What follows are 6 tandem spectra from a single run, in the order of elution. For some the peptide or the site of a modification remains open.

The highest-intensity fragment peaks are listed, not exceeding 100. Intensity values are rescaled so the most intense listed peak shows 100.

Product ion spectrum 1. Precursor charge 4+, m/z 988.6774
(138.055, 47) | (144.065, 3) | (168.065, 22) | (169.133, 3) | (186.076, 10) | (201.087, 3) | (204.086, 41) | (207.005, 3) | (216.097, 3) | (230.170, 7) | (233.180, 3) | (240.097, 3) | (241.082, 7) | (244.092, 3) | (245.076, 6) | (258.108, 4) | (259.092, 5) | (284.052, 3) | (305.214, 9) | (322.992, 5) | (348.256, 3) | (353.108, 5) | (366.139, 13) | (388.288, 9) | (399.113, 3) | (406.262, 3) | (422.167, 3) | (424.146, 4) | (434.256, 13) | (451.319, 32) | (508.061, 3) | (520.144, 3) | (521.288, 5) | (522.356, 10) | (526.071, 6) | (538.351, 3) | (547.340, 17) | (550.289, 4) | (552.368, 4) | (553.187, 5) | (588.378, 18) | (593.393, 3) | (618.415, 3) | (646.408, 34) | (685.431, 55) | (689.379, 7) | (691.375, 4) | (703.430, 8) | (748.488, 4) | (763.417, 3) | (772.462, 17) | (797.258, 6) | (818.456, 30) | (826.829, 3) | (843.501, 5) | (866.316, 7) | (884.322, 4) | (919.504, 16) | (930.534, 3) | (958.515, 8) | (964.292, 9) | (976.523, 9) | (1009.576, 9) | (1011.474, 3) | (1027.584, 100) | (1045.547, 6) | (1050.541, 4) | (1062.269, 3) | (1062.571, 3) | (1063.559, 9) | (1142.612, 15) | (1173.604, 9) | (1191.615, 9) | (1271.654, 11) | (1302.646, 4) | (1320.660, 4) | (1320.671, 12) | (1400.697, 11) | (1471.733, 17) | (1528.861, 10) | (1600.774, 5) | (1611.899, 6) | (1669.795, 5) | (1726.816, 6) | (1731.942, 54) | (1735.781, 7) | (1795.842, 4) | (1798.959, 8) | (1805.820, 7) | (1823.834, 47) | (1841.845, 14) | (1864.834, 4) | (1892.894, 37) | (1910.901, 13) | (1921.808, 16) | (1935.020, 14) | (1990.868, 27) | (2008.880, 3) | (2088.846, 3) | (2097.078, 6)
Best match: [TMTpro]-ELVGDTGSQEGDNEQPS[Phospho]GS[Phospho]EAEEDPSASPHK[TMTpro]
Est. probability: 0.99
Mass error: -1.5 ppm
Peak labels: 201.087 [int(EA)], 216.097 [int(SQ)], 240.097 [int(QE-H2O)], 241.082 [int(EE-H2O)], 244.092 [int(NE)], 245.076 [int(ED)], 258.108 [int(QE)], 259.092 [int(EE)], 305.214 [tag ion], 406.262 [a(1)], 434.256 [b(1)], 451.319 [y(1)], 547.340 [b(2)], 588.378 [y(2)], 618.415 [a(3)], 646.408 [b(3)], 685.431 [y(3)], 703.430 [b(4)], 772.462 [y(4)], 818.456 [b(5)], 843.501 [y(5)], 919.504 [b(6)], 930.534 [y(6)], 958.515 [b(7)-H2O], 976.523 [b(7)], 1009.576 [y(7)-H2O], 1027.584 [y(7)], 1045.547 [b(8)-H2O], 1063.559 [b(8)], 1142.612 [y(8)], 1173.604 [b(9)-H2O], 1191.615 [b(9)], 1271.654 [y(9)], 1302.646 [b(10)-H2O], 1320.660 [b(10)], 1400.697 [y(10)], 1471.733 [y(11)], 1600.774 [y(12)], 1669.795 [y(13)-H3PO4], 1726.816 [y(14)-H3PO4], 1735.781 [b(14)], 1990.868 [y(16)-H3PO4], 2088.846 [y(16)]

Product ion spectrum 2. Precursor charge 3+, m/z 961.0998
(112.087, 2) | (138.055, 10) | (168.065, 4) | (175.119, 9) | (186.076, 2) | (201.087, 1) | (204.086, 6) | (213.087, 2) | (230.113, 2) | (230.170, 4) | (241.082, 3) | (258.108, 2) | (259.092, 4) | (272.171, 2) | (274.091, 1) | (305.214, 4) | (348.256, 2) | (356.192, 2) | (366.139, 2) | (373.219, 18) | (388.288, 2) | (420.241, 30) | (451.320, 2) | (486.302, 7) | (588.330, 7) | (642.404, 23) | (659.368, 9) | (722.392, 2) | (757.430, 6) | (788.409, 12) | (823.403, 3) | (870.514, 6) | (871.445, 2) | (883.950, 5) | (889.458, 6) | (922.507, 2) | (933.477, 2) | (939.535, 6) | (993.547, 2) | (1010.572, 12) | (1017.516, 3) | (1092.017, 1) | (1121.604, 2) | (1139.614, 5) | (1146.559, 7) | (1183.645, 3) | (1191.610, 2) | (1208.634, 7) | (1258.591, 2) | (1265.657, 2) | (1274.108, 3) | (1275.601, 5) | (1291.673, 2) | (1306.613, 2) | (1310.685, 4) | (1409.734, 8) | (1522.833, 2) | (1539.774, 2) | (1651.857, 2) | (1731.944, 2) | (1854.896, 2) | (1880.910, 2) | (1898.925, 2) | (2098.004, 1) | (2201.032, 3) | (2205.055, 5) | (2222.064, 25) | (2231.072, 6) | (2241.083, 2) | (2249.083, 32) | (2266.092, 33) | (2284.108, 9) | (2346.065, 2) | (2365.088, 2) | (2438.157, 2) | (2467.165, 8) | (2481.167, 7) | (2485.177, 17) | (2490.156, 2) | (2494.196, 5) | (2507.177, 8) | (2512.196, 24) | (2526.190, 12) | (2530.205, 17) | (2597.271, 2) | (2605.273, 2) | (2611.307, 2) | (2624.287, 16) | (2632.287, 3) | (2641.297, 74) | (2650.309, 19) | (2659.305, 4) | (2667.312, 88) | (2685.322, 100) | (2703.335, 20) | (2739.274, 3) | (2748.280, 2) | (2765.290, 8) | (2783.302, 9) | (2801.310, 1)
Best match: [TMTpro]-DPAAETQEETTS[Phospho]EAS[Phospho]IDRIPTR
Est. probability: 0.85
Not ruled out: [TMTpro]-DPAAETQEETT[Phospho]SEAS[Phospho]IDRIPTR [0.05]; [TMTpro]-DPAAETQEET[Phospho]TSEAS[Phospho]IDRIPTR [0.05]
Too few site-determining ions to place the modification firmly.
Mass error: +0.8 ppm
Peak labels (top candidate): 112.087 [imm R-NH3], 175.119 [y(1)], 305.214 [tag ion], 356.192 [y(3)-NH3], 373.219 [y(3)], 420.241 [b(1)], 486.302 [y(4)], 588.330 [b(3)], 642.404 [y(5)], 659.368 [b(4)], 757.430 [y(6)], 788.409 [b(5)], 870.514 [y(7)], 871.445 [b(6)-H2O], 889.458 [b(6)], 939.535 [y(8)-H3PO4], 1010.572 [y(9)-H3PO4], 1017.516 [b(7)], 1139.614 [y(10)-H3PO4], 1146.559 [b(8)], 1275.601 [b(9)], 1306.613 [y(11)-H3PO4]

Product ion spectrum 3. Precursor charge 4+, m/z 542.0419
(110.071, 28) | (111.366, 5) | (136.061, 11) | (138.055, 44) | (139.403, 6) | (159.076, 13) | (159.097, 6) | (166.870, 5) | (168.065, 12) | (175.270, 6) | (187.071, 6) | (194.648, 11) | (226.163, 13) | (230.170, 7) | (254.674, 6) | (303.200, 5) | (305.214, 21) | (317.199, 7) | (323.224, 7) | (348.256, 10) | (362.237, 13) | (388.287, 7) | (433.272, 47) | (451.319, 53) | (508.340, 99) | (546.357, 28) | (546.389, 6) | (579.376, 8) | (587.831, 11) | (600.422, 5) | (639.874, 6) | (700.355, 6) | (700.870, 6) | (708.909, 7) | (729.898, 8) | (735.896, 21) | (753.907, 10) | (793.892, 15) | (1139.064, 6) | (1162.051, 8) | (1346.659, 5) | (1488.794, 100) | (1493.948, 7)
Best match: [TMTpro]-GALSSS[Phospho]LRDLSDAGK[TMTpro]
Est. probability: 0.40
Not ruled out: [TMTpro]-GALSS[Phospho]SLRDLSDAGK[TMTpro] [0.40]; [TMTpro]-GALSSSLRDLS[Phospho]DAGK[TMTpro] [0.10]; [TMTpro]-GALS[Phospho]SSLRDLSDAGK[TMTpro] [0.10]
Too few site-determining ions to place the modification firmly.
Peak labels (top candidate): 159.076 [int(DA-CO)], 187.071 [int(DA)], 226.163 [y(1)²⁺], 254.674 [y(2)²⁺], 305.214 [tag ion], 362.237 [b(1)], 433.272 [b(2)], 451.319 [y(1)], 508.340 [y(2)], 546.357 [b(3)], 579.376 [y(3)], 639.874 [y(9)²⁺], 793.892 [b(12)²⁺], 1488.794 [b(12)-H3PO4]

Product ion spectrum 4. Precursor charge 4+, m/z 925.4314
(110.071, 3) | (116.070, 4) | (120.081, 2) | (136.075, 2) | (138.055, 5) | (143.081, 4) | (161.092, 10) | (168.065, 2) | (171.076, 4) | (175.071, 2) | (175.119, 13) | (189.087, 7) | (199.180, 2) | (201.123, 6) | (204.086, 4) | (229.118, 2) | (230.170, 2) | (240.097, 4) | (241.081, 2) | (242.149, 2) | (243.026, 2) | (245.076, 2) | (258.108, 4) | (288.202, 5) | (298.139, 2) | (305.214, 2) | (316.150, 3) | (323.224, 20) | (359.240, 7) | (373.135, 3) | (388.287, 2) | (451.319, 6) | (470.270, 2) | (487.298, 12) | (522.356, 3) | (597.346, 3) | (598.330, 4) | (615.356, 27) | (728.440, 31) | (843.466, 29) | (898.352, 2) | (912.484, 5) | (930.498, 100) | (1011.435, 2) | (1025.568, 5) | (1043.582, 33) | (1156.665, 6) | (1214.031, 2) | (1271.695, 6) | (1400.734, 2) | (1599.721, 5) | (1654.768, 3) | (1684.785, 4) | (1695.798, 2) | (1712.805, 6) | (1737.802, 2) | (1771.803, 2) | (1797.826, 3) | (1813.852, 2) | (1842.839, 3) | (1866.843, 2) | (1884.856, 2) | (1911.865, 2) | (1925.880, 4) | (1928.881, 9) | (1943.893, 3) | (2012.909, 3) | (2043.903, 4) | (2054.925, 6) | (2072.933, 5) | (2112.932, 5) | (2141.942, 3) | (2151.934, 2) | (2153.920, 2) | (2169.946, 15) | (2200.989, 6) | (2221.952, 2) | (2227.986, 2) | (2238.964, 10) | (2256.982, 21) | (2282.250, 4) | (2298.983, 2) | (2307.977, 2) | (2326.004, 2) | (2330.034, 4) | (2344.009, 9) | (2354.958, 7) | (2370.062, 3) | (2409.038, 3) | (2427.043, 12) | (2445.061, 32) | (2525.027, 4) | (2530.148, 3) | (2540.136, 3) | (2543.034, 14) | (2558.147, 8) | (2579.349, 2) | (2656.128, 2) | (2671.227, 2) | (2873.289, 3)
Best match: [TMTpro]-TSSGSDTDIYS[Phospho]FHSATEQEDLLSDIQQAIR
Est. probability: 0.20
Not ruled out: [TMTpro]-TSSGS[Phospho]DTDIYSFHSATEQEDLLSDIQQAIR [0.15]; [TMTpro]-TS[Phospho]SGSDTDIYSFHSATEQEDLLSDIQQAIR [0.15]; [TMTpro]-T[Phospho]SSGSDTDIYSFHSATEQEDLLSDIQQAIR [0.10]
Too few site-determining ions to place the modification firmly.
Peak labels (top candidate): 110.071 [imm H], 120.081 [imm F], 136.075 [imm Y], 175.071 [int(SS)], 175.119 [y(1)], 201.123 [int(LS)], 229.118 [int(DI)], 240.097 [int(EQ-H2O)], 242.149 [int(IQ)], 245.076 [int(ED)], 258.108 [int(EQ)], 288.202 [y(2)], 298.139 [int(LSD-H2O)], 305.214 [tag ion], 316.150 [int(LSD)], 359.240 [y(3)], 373.135 [int(QED)], 470.270 [y(4)-NH3], 487.298 [y(4)], 598.330 [y(5)-NH3], 615.356 [y(5)], 728.440 [y(6)], 843.466 [y(7)], 912.484 [y(8)-H2O], 930.498 [y(8)], 1025.568 [y(9)-H2O], 1043.582 [y(9)], 1156.665 [y(10)], 1271.695 [y(11)], 1400.734 [y(12)], 1684.785 [b(13)-H3PO4], 1771.803 [b(14)-H3PO4], 1842.839 [b(15)-H3PO4], 1943.893 [b(16)-H3PO4], 2072.933 [b(17)-H3PO4], 2200.989 [b(18)-H3PO4], 2298.983 [b(18)], 2330.034 [b(19)-H3PO4], 2445.061 [b(20)-H3PO4], 2525.027 [b(20)-H2O], 2543.034 [b(20)], 2558.147 [b(21)-H3PO4], 2656.128 [b(21)], 2671.227 [b(22)-H3PO4], 2873.289 [b(24)-H3PO4]

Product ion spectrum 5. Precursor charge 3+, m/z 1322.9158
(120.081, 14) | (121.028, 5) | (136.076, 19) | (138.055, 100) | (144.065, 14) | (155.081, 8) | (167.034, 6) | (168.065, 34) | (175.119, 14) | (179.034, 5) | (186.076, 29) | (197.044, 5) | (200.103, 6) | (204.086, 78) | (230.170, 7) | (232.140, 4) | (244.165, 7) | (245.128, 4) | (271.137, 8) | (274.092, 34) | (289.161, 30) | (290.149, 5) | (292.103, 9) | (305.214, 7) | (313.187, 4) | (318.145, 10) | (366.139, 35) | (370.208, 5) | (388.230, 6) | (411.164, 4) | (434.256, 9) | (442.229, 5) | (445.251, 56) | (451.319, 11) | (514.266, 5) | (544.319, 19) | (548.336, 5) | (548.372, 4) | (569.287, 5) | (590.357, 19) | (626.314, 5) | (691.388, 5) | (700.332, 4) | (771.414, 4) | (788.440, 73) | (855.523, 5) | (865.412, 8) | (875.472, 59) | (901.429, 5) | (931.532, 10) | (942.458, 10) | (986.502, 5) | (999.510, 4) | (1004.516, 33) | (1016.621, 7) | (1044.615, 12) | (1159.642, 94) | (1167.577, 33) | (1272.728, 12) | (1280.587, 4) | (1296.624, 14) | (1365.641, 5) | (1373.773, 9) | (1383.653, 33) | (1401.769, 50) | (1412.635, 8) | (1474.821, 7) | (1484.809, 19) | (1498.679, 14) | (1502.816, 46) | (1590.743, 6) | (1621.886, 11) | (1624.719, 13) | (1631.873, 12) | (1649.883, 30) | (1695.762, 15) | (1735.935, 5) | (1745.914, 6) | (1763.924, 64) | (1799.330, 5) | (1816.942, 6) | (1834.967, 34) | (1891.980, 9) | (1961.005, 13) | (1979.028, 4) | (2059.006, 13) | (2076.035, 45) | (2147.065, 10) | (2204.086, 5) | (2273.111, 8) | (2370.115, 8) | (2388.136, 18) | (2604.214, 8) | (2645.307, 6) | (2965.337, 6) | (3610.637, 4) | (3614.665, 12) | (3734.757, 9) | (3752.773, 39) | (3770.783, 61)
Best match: [TMTpro]-ERPPFIDLETFNAGS[Phospho]DAGS[Phospho]DSEYESPFVGVGGR
Est. probability: 0.99
Mass error: -2.6 ppm
Peak labels: 120.081 [imm F], 136.076 [imm Y], 175.119 [y(1)], 232.140 [y(2)], 245.128 [int(PF)], 289.161 [y(3)], 305.214 [tag ion], 313.187 [int(VGVG)], 388.230 [y(4)], 434.256 [b(1)], 445.251 [y(5)], 544.319 [y(6)], 590.357 [b(2)], 691.388 [y(7)], 771.414 [y(8)-NH3], 788.440 [y(8)], 875.472 [y(9)], 931.532 [b(5)], 986.502 [y(10)-H2O], 1004.516 [y(10)], 1016.621 [a(6)], 1044.615 [b(6)], 1159.642 [b(7)], 1167.577 [y(11)], 1272.728 [b(8)], 1296.624 [y(12)], 1365.641 [y(13)-H2O], 1373.773 [a(9)], 1383.653 [y(13)], 1401.769 [b(9)], 1474.821 [a(10)], 1484.809 [b(10)-H2O], 1498.679 [y(14)], 1502.816 [b(10)], 1621.886 [a(11)], 1624.719 [y(16)-H3PO4], 1631.873 [b(11)-H2O], 1649.883 [b(11)], 1695.762 [y(17)-H3PO4], 1735.935 [a(12)], 1745.914 [b(12)-H2O], 1763.924 [b(12)], 1816.942 [b(13)-H2O], 1834.967 [b(13)], 1891.980 [b(14)], 1961.005 [b(15)-H3PO4], 2076.035 [b(16)-H3PO4], 2147.065 [b(17)-H3PO4], 2204.086 [b(18)-H3PO4]

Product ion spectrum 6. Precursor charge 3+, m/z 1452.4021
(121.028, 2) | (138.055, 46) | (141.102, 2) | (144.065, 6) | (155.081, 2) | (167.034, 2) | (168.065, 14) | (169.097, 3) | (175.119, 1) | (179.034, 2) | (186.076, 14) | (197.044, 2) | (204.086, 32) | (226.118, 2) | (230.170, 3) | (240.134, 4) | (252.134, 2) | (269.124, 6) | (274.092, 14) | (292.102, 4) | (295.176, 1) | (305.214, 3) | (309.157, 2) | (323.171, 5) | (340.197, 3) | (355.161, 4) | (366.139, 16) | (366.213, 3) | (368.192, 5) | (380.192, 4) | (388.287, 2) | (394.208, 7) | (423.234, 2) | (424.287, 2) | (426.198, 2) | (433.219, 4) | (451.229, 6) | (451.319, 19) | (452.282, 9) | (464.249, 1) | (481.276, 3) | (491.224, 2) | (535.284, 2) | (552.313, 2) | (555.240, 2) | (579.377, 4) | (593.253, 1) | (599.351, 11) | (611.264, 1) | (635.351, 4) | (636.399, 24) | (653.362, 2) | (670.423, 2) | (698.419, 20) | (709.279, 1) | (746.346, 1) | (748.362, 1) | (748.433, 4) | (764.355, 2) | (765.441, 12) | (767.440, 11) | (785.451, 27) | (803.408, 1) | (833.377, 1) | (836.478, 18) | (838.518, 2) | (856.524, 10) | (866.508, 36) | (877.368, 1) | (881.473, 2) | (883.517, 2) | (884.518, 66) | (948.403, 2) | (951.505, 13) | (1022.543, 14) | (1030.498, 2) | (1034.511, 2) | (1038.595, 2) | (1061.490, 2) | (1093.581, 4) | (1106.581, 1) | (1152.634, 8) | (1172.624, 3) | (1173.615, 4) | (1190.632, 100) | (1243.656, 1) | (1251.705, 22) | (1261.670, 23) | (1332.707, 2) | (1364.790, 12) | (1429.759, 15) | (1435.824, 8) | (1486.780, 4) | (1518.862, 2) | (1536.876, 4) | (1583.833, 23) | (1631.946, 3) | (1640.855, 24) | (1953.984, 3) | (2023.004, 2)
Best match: [TMTpro]-FFVSVPGNVLATLNGSVLDS[Phospho]PSEGPGPAAPAADAEGQK[TMTpro]
Est. probability: 0.80
Not ruled out: [TMTpro]-FFVSVPGNVLATLNGS[Phospho]VLDSPSEGPGPAAPAADAEGQK[TMTpro] [0.15]
Too few site-determining ions to place the modification firmly.
Peak labels (top candidate): 141.102 [int(PA-CO)], 155.081 [int(PG)], 169.097 [int(PA)], 226.118 [int(GPA)], 240.134 [int(PAA)], 252.134 [int(PGP)], 269.124 [int(PGN)], 305.214 [tag ion], 309.157 [int(GPGP)], 323.171 [int(PGPA)], 355.161 [int(PAAD)], 368.192 [int(VPGN)], 394.208 [int(PGPAA)], 424.287 [a(1)], 426.198 [int(PAADA)], 451.319 [y(1)], 452.282 [b(1)], 481.276 [int(PGNVL)], 552.313 [int(PGNVLA)], 555.240 [int(PAADAE)], 579.377 [y(2)], 599.351 [b(2)], 636.399 [y(3)], 670.423 [a(3)], 698.419 [b(3)], 765.441 [y(4)], 767.440 [b(4)-H2O], 785.451 [b(4)], 836.478 [y(5)], 856.524 [a(5)], 866.508 [b(5)-H2O], 884.518 [b(5)], 951.505 [y(6)], 1022.543 [y(7)], 1038.595 [b(7)], 1093.581 [y(8)], 1152.634 [b(8)], 1172.624 [y(9)-H2O], 1173.615 [y(9)-NH3], 1190.632 [y(9)], 1243.656 [y(10)-H2O], 1251.705 [b(9)], 1261.670 [y(10)], 1332.707 [y(11)], 1364.790 [b(10)], 1429.759 [y(12)], 1435.824 [b(11)], 1486.780 [y(13)], 1518.862 [b(12)-H2O], 1536.876 [b(12)], 1583.833 [y(14)], 1631.946 [b(13)-H2O], 1640.855 [y(15)], 1953.984 [y(18)], 2023.004 [y(19)-H3PO4]

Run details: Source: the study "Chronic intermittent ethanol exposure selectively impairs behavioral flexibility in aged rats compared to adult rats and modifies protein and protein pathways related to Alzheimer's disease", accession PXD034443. This one is from Rattus norvegicus. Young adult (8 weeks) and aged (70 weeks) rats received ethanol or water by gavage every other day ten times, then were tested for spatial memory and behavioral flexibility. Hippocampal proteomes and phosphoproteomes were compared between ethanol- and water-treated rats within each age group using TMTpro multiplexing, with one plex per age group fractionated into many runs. The sample: material: hippocampus; time: aged (70 weeks old at start); extract: phosphopeptide enrichment; tmt mix: ethanol gavage and water gavage rats; fraction: 11. Cleaved with trypsin. MS instrument: Q Exactive HF.